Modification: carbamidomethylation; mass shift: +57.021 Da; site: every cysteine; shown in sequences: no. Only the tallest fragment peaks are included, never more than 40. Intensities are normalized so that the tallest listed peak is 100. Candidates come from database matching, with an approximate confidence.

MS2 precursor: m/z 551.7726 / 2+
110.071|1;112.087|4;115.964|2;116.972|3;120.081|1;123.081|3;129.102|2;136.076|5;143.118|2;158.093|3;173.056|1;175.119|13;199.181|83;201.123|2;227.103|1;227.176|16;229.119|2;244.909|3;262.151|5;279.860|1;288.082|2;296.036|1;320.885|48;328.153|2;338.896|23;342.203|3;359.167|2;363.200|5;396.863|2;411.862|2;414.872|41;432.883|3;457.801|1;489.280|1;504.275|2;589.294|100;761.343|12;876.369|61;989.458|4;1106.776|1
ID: LIDGDPETSR (confidence 99%)
Molecular formula: C45H75N13O19; Calculated mass: 1101.5302 Da; Explained intensity: 68%; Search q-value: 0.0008; Protein: FHA domain containing protein (Synpcc7942_0565, Q31QS2); Position in protein: 147-156; Protein's organism: Synechococcus elongatus; Residues whose order the peaks leave open: G4-D5, P6-E7
Explained peaks: Imm-R-NH3 at 112.087; y1-NH3 at 158.093; int DG at 173.056; y1 at 175.119; a2 at 199.181; int ID-CO at 201.123; int PE at 227.103; b2 at 227.176; int ID at 229.119; y2 at 262.151; int DGD at 288.082; int PET at 328.153; b3 at 342.203; y3 at 363.200; y5 at 589.294; y7 at 761.343; y8 at 876.369; y9 at 989.458

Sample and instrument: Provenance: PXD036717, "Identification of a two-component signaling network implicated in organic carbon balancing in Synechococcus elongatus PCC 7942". Species: Synechococcus elongatus PCC 7942 = FACHB-805. Conditions of this sample: strain: PCC 7942; material: cells; genotype: sucrose export strain (CscB-SPS); extract: streptavidin-enriched biotinylated proteins; comparison: ManS-APEX2 bait versus parent strain without fusion. Protein cleavage by trypsin. Analysis was carried out on Q Exactive. These are deconvoluted peaks, so an ion of higher charge, the precursor included, can appear at its 1+ m/z.